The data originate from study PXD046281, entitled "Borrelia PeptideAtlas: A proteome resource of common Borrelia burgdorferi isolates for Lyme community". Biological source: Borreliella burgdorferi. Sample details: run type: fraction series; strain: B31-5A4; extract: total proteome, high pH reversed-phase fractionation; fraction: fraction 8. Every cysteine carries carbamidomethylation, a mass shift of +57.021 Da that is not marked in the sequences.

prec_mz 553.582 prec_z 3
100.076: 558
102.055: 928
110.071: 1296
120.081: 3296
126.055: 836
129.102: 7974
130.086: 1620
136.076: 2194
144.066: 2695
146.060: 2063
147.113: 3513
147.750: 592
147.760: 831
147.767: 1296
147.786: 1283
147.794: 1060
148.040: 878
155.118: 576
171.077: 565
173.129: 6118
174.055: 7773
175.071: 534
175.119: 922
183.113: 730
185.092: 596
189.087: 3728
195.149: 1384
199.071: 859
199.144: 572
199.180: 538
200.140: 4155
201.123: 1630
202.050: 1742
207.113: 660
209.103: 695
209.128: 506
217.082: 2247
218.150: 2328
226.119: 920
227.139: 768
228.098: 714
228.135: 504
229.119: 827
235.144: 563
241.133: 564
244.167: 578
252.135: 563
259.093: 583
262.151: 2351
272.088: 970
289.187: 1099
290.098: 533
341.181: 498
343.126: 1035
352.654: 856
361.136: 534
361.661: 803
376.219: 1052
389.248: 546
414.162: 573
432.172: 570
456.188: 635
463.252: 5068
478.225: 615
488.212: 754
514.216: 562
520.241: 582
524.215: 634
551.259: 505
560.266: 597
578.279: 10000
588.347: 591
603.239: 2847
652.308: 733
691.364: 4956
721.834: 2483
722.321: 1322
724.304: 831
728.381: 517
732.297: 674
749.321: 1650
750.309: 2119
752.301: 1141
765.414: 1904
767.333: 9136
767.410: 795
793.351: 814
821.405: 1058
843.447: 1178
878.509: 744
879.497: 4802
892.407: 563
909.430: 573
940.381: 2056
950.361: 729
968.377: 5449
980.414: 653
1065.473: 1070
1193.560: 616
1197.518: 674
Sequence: no peptide assigned
Measured neutral mass: 1657.724 Da